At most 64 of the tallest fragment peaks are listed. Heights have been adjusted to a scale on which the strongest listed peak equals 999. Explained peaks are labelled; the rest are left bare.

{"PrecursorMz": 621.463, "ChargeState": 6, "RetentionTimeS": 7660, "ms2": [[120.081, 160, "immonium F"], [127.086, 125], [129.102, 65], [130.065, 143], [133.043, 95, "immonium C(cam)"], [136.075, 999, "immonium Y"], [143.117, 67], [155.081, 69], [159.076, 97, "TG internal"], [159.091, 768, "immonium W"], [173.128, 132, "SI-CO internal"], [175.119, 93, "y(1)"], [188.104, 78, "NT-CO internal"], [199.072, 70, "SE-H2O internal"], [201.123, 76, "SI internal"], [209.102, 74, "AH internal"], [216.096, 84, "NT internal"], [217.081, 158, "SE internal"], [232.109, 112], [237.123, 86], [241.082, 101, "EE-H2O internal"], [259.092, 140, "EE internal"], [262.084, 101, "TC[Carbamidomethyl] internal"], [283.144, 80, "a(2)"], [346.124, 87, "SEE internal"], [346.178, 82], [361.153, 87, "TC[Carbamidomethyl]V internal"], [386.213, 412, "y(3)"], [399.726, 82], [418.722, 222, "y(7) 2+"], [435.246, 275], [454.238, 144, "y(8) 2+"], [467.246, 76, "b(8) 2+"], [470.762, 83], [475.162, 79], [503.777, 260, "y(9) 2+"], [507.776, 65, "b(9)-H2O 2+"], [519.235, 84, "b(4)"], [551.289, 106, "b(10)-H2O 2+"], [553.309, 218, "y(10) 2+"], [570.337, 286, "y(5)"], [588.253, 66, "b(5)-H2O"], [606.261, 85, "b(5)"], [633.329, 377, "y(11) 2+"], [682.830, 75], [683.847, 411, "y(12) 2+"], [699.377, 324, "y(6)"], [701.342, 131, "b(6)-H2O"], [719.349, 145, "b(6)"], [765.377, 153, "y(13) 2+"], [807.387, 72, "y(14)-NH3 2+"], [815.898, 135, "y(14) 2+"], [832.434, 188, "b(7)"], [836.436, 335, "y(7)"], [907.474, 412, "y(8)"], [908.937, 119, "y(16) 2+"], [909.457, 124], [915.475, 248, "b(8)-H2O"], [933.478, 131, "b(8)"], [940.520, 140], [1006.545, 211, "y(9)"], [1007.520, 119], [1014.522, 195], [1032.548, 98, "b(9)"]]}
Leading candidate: YFAHSILTVSEEEWNTGETYTC[Carbamidomethyl]VVAHEALPNR - 99%
Mods: carbamidomethylation on C22
Chemical formula: C165H243N43O54S
Bond coverage: 19 of 31
Measured neutral mass: 3722.734 Da
Stretches of unproven order: Y1-H4, S10-T16, G17-E18, A28-L29, P30-N31

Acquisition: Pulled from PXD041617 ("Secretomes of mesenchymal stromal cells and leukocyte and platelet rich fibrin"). Material from Homo sapiens was analysed. Sample conditions: material: L-PRF conditioned medium; extract: conditioned medium, 3 kDa ultrafiltration. The peptides result from digestion with trypsin. Fragmentation was carried out by HCD, with LTQ Orbitrap Elite as the instrument.